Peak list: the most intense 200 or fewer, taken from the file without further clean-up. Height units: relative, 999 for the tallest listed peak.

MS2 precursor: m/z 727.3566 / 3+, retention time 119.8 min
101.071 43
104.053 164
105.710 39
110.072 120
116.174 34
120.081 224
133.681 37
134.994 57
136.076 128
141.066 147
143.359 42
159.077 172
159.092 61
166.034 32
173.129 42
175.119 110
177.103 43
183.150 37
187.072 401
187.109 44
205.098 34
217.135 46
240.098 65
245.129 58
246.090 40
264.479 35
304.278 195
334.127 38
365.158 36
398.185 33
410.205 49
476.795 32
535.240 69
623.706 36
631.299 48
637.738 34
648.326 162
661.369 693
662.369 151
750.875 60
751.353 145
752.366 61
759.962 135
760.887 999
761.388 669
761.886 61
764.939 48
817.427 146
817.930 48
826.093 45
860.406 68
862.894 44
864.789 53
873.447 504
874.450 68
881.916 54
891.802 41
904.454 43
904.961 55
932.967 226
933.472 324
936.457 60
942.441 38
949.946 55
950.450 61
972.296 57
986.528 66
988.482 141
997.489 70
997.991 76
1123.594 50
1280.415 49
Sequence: GEEGSSIPWNHLPDPEIFR [confident, 99%]
Modifications: none
Chemical formula: C98H142N26O31
Protein: Zinc finger protein 24 (ZNF24, P17028)
Protein positions: 34-52
Organism: Homo sapiens
Measured neutral mass: 2179.048 Da
Order not shown by the fragments: G1-E2, P8-N10, P13-D14, P15-F18
What each peak is: y12^2+ = 760.887; y5 = 661.369; y12^2+ iso1 = 761.388; y7 = 873.447; b2 = 187.072; y16^2+ iso1 = 933.472; y16^2+ = 932.967; imm F = 120.081; a2 = 159.077; internal PWNHL = 648.326; y5 iso1 = 662.369; y13^2+ = 817.427; y17-H2O^2+ = 988.482; imm H = 110.072; y1 = 175.119; y17^2+ iso1 = 997.991; y17^2+ = 997.489; internal PWNH = 535.240; y7 iso1 = 874.450; y8 = 986.528; y12-NH3^2+ = 752.366; y12^2+ iso2 = 761.886; imm W = 159.092; y15^2+ iso1 = 904.961; y9 = 1123.594; y13^2+ iso1 = 817.930; y15^2+ = 904.454; internal PWN = 398.185

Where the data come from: The biological material was derived from Homo sapiens. Sample conditions: strain: U2OS; material: cells; method: Q Exactive HF. Precursor fragmentation: HCD.